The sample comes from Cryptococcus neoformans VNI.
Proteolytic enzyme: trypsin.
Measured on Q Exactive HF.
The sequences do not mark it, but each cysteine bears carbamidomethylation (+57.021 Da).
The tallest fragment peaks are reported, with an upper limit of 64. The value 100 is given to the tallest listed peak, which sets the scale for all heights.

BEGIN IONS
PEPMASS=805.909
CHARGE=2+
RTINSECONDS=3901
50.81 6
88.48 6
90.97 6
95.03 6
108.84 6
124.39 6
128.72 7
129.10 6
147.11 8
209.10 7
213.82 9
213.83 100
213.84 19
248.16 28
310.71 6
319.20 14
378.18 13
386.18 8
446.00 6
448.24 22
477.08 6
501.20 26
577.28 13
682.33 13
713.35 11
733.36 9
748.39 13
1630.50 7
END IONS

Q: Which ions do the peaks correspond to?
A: 147.11 is y1; 248.16 is y2; 319.20 is y3; 448.24 is y4; 577.28 is y5; 748.39 is y13^2; 386.18 is b3; 501.20 is b4; 713.35 is b6; 682.33 is b12^2; 129.10 is y1-H2O; 209.10 is internal AH

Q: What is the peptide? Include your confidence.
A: DRNDLVAHLEEATK
Confidence in the match: 99%